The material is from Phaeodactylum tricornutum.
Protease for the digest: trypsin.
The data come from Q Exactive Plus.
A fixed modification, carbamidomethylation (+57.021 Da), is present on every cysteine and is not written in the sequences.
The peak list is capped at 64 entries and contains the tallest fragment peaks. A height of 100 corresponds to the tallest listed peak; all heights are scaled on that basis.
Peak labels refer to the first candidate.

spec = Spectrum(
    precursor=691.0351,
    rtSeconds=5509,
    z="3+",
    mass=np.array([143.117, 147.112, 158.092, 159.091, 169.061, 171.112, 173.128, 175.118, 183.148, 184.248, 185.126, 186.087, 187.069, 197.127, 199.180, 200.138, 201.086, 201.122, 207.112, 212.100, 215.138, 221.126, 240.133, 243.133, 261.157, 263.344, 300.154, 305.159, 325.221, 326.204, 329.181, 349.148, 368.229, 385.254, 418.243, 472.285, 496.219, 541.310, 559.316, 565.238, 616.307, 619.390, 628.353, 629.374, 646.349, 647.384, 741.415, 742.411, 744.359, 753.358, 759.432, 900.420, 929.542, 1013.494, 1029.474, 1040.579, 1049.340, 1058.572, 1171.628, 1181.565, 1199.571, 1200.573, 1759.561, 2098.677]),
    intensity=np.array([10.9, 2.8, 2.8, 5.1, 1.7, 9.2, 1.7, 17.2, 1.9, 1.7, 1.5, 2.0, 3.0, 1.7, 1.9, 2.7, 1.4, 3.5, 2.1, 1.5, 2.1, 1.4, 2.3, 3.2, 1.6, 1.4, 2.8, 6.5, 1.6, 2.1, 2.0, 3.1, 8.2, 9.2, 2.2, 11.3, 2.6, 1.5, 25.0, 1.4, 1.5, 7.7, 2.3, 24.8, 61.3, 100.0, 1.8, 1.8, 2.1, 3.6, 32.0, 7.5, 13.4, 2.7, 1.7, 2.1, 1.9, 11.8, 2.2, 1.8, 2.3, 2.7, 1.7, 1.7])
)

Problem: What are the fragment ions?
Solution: 175.118: y1, 385.254: y3, 472.285: y4, 559.316: y5, 646.349: y6, 759.432: y7, 929.542: y9, 1058.572: y10, 171.112: b2, 753.358: b7, 900.420: b8, 1013.494: b9, 1199.571: b11, 158.092: y1-NH3, 368.229: y3-NH3, 541.310: y5-H2O, 741.415: y7-H2O, 742.411: y7-NH3, 240.133: b3-H2O, 1181.565: b11-H2O, 143.117: a2, 169.061: int. EG-H2O, 173.128: int. LS-CO, 186.087: int. GQ, 187.069: int. EG, 201.122: int. LS, 215.138: int. IE-CO, 243.133: int. IE, 261.157: int. FI, 300.154: int. IEG, 349.148: int. YGQ, 496.219: int. FYGQ, 1200.573: b11 13C

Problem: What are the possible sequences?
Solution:
- VASFYGQFIEGLLSSSPIR (99%)

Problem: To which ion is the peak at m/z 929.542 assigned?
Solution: m/z: 929.542 | Ion: y9 | Description: the last 9 residues (GLLSSSPIR), charge 1+

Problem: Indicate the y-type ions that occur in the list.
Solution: y1, y3, y4, y5, y6, y7, y9 and y10.

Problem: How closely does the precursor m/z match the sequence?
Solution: The error is +2.4 ppm relative to the theoretical m/z of 691.0335.